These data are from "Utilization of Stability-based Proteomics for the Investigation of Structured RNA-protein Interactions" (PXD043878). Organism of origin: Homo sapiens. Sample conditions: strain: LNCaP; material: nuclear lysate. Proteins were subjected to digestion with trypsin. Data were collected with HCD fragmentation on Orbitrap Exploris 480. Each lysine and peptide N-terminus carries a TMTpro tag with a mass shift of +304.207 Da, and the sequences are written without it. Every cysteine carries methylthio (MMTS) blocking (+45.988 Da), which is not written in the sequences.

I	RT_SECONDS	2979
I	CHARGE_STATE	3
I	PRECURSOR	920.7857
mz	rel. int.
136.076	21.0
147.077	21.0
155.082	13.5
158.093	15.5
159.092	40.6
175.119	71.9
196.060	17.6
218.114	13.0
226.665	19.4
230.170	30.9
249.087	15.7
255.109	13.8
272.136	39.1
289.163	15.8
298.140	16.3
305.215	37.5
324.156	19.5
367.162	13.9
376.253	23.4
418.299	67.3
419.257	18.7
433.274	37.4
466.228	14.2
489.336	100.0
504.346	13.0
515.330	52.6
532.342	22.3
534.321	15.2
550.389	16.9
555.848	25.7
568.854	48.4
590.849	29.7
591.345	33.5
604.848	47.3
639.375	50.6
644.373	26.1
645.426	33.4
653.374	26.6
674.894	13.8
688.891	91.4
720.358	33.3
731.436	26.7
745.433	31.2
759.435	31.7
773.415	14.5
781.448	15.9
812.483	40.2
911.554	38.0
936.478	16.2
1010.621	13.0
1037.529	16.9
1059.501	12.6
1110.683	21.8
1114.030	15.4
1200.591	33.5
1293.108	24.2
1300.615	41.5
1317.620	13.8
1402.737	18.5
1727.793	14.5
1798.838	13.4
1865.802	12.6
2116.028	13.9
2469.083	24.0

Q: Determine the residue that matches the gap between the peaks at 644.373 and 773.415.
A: That is a gap of 129.042, so it matches glutamate (E) (residue mass 129.043).

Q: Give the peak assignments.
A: 175.119 y1, 289.163 y2, 515.330 y4, 644.373 y5, 773.415 y6, 936.478 y7, 1037.529 y8, 1200.591 y9, 1114.030 y19^2, 433.274 b1, 534.321 b2, 591.345 b3, 759.435 b5, 158.093 y1-NH3, 272.136 y2-NH3, 1727.793 y14-NH3, 1798.838 y15-NH3, 731.436 a5, 136.076 Imm-Y, 159.092 Imm-W, 305.215 tag ion

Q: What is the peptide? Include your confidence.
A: QTGPAWAGSERDYTYEELLNR (confident)